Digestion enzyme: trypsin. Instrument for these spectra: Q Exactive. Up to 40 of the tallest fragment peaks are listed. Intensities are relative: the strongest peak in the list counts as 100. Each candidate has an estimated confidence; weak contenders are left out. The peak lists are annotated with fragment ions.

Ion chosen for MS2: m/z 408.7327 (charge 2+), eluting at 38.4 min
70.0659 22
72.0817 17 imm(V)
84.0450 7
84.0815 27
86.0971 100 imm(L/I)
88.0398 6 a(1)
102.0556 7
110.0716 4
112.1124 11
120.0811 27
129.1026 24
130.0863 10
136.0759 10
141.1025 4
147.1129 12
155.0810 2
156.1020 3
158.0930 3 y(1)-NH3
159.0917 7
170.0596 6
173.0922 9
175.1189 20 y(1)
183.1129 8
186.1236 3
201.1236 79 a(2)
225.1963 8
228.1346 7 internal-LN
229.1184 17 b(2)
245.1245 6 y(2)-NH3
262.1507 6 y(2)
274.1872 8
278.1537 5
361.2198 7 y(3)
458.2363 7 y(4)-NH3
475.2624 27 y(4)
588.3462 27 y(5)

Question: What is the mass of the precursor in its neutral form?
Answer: A neutral mass of 815.451 Da follows from (m/z − 1.00728) × 2.

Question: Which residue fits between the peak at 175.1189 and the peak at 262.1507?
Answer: Peak-to-peak difference 87.0318; matches serine (S), residue mass 87.0320.

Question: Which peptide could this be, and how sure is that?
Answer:
1. DLLNVSR (confidence 99%)

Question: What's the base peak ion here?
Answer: m/z 86.0971 is assigned as imm(L/I), that is, the immonium ion of leucine or isoleucine.

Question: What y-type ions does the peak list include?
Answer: y1, y2, y3, y4 and y5.

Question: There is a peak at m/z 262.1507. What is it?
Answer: The annotation at m/z 262.1507 is y(2), which stands for the last 2 residues (SR), charge 1+.